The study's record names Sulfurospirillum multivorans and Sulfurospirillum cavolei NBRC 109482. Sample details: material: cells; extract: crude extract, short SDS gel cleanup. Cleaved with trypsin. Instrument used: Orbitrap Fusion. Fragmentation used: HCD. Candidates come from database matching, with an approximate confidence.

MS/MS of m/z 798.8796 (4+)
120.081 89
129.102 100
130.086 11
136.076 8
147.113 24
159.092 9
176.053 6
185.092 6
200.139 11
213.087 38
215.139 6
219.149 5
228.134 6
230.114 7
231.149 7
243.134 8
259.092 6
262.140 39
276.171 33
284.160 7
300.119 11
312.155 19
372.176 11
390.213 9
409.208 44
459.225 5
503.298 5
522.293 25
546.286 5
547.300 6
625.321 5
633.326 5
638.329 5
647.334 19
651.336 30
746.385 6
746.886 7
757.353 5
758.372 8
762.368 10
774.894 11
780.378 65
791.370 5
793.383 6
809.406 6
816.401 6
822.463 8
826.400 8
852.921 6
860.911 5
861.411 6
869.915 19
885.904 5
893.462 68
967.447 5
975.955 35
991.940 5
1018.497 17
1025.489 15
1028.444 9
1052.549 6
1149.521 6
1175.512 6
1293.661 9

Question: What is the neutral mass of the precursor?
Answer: (m/z − 1.00728) × 4 = 3191.489 Da.

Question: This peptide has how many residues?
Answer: Number of residues: 28.

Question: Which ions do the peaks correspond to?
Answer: 129.102 -> y1-H2O, 120.081 -> imm F, 893.462 -> y7, 780.378 -> y6, 409.208 -> y3, 262.140 -> y2, 213.087 -> internal PD, 975.955 -> b18++, 276.171 -> b2, 651.336 -> y5, 522.293 -> y4, 147.113 -> y1, 312.155 -> internal PDV, 647.334 -> b11++, 869.915 -> b16++, 1025.489 -> b19++, 774.894 -> b14++, 300.119 -> internal SPD, 372.176 -> internal LEE, 200.139 -> internal NI-CO, 130.086 -> y1-NH3, 762.368 -> y6-H2O, 1293.661 -> b11, 390.213 -> b3, 243.134 -> internal LE, 822.463 -> b6, 826.400 -> b15++, 136.076 -> imm Y, 746.886 -> b13++ isotope, 746.385 -> b13++, 215.139 -> internal LE-CO, 185.092 -> internal SP, 228.134 -> internal NI, 547.300 -> internal NIYR, 259.092 -> internal EE, 861.411 -> b16-H2O++ isotope, 638.329 -> b11-H2O++, 503.298 -> b4, 633.326 -> y5-H2O, 546.286 -> b9++, 860.911 -> b16-H2O++, 967.447 -> b18-NH3++, 459.225 -> internal PDVF, 991.940 -> y18-H2O++

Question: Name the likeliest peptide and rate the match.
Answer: FKNIYRPGDTTPTGCSPDVFCLEELFDK (confident)

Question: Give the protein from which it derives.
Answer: Aldehyde oxidoreductase (SMUL_2101, A0AA86AMD8, Sulfurospirillum multivorans), residues 563 to 590.

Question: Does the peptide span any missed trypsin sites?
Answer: No cut occurred after K2, so the count is 1.

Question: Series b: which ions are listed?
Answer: b2, b3, b4, b6, b9, b11, b13, b14, b15, b16, b18 and b19.